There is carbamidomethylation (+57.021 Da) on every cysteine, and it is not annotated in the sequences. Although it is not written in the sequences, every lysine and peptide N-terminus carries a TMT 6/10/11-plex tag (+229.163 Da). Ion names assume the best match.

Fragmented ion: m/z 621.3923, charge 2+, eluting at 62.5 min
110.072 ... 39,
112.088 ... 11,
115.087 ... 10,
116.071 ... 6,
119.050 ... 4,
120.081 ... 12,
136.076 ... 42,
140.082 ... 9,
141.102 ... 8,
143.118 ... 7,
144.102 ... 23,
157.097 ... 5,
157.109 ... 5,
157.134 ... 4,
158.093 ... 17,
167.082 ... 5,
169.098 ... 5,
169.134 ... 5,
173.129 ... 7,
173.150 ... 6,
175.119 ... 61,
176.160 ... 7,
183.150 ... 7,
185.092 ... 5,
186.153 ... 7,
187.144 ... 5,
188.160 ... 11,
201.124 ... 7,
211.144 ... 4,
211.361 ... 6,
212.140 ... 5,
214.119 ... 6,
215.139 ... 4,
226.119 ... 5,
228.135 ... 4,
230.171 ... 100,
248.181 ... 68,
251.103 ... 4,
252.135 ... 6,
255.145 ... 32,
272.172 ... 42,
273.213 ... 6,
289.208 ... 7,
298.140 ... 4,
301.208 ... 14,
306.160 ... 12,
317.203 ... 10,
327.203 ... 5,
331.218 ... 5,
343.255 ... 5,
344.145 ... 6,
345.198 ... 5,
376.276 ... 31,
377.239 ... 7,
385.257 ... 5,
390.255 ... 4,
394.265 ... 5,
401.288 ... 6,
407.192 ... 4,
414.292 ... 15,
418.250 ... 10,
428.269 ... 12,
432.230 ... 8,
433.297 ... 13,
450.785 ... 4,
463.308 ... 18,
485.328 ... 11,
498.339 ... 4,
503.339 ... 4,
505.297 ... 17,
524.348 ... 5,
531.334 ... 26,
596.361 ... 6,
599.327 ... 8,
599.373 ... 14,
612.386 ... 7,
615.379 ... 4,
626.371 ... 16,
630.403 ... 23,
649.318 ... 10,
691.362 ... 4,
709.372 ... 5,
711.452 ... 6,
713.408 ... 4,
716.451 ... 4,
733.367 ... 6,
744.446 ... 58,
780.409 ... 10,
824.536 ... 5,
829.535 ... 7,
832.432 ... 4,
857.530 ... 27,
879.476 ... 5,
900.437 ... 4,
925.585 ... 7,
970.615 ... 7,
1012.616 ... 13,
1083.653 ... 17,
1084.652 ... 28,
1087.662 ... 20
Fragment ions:
ion	m/z
Imm-R-NH3	112.088
y1-H2O	157.109
y1-NH3	158.093
y1	175.119
whole tag	230.171
y2-NH3	255.145
y2	272.172
a1	289.208
b1	317.203
internal LVN	327.203
y3	385.257
a2	390.255
b2	418.250
y4	498.339
a3	503.339
b3	531.334
y5	612.386
b4	630.403
y6	711.452
a5	716.451
b5	744.446
y7	824.536
a6	829.535
b6	857.530
y8	925.585
b7	970.615
Candidate sequences:
1) STLVNLIPR (firm, 99%)
Monoisotopic mass: 1240.7706 Da; Matched intensity: 40%; Bond coverage: 8 of 8; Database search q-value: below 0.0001; Neutral mass: 1240.770 Da; Order not shown by the fragments: none

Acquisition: Biological source: Synechococcus elongatus PCC 7942 = FACHB-805. Recorded for this sample: strain: PCC 7942. Enzymatic digestion was performed using trypsin. What were the spectra measured on? Q Exactive HF.